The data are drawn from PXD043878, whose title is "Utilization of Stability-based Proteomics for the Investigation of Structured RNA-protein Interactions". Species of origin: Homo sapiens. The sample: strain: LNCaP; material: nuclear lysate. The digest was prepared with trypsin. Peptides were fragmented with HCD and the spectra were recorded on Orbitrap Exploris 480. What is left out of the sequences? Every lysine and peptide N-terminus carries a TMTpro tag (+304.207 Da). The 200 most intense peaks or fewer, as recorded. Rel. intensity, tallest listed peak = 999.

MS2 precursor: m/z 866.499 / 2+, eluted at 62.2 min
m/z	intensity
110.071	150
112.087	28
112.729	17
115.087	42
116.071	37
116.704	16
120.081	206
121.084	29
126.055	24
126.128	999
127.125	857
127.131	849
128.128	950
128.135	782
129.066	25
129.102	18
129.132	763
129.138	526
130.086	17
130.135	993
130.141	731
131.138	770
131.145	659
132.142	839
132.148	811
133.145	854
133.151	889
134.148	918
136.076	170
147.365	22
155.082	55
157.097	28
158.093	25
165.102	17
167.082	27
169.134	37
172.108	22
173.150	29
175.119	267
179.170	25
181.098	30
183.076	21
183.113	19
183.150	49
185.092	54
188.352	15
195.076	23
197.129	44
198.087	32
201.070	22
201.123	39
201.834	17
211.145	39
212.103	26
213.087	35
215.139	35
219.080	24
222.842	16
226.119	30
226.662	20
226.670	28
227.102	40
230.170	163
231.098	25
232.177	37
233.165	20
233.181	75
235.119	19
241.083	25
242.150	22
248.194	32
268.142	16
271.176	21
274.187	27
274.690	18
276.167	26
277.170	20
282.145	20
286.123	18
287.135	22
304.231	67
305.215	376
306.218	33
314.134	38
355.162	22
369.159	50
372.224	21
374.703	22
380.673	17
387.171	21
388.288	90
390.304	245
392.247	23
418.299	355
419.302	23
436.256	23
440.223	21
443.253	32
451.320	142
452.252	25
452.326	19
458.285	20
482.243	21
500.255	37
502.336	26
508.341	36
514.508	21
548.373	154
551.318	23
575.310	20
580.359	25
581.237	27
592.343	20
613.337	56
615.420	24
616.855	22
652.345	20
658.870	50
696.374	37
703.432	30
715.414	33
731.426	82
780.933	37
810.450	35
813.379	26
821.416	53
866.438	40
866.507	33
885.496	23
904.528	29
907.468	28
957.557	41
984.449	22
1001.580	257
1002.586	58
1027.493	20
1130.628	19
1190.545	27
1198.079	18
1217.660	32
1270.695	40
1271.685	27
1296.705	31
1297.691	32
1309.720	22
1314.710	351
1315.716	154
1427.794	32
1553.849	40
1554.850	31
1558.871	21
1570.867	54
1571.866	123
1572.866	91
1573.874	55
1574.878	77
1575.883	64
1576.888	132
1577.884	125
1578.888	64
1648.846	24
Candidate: LPSEPGMTLLTIR
Match confidence: 99%
Share of listed intensity explained: 77%
Cleavages seen: 9 of 12
From protein: Axin interactor, dorsalization-associated protein (AIDA, Q96BJ3)
Organism: Homo sapiens
Measured neutral mass: 1730.983 Da
Order taken from the database: M7-T8, L10-I12
Marked peaks:
mz,ion
112.087,Imm-R-NH3
126.128,reporter ion
127.125,reporter ion
127.131,reporter ion
128.128,reporter ion
128.135,reporter ion
129.132,reporter ion
129.138,reporter ion
130.135,reporter ion
130.141,reporter ion
131.138,reporter ion
131.145,reporter ion
132.142,reporter ion
132.148,reporter ion
133.145,reporter ion
133.151,reporter ion
134.148,reporter ion
158.093,y1-NH3
175.119,y1
271.176,y2-NH3
286.123,internal-PGM
305.215,tag ion
306.218,tag ion M+1
314.134,internal-PSE
372.224,y3-NH3
387.171,internal-PGMT
390.304,a1
418.299,b1
419.302,b1 M+1
500.255,internal-PGMTL
502.336,y4
613.337,internal-PGMTLL
615.420,y5
703.432,a4
731.426,b4
866.507,prec(2+)
885.496,b6
904.528,y8
1001.580,y9
1002.586,y9 M+1
1130.628,y10
1217.660,y11
1296.705,y12-H2O
1297.691,y12-NH3
1314.710,y12
1315.716,y12 M+1